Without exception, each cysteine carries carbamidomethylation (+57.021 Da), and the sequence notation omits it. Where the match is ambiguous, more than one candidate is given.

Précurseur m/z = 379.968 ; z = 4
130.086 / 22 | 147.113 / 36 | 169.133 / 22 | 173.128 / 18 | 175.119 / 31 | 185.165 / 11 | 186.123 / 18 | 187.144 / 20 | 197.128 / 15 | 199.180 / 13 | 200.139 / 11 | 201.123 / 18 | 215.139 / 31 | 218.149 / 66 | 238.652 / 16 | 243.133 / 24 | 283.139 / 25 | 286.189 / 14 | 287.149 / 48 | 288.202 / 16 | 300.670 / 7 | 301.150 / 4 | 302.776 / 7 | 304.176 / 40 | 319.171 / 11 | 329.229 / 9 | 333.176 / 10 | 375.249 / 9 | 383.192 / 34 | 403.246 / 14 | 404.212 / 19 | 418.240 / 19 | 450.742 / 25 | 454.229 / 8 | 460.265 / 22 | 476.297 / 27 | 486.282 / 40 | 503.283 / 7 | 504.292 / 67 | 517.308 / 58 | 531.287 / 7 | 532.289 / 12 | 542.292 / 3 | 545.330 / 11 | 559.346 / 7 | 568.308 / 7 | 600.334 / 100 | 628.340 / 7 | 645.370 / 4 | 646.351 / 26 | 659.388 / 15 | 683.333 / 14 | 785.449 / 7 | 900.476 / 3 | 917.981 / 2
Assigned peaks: 147.11 (y1) | 218.15 (y2) | 333.18 (y3) | 404.21 (y4) | 503.28 (y5) | 600.33 (y6) | 300.67 (y6(2+)) | 785.45 (y8) | 900.48 (y9) | 450.74 (y9(2+)) | 304.18 (b2) | 403.25 (b3) | 504.29 (b4) | 130.09 (y1-NH3) | 200.14 (y2-H2O) | 201.12 (y2-NH3) | 287.15 (b2-NH3) | 486.28 (b4-H2O) | 375.25 (a3) | 476.30 (a4) | 169.13 (int. PV-CO) | 186.12 (int. GK) | 187.14 (int. TL-CO) | 197.13 (int. PV) | 215.14 (int. TL) | 301.15 (int. DGK) | 383.19 (int. PVAD) | 454.23 (int. PVADA)
Match: FRVTLDGKPVADAK
Conf.: 0.99
Modifications: none
Elemental formula: C68H113N19O20
Matched intensity: 64%
Bonds covered: 11 of 13
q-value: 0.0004
Neutral mass: 1515.843 Da
Residues the ladder does not order: F1-R2, G7-K8

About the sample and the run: Protease: trypsin. Acquisition instrument: Q Exactive.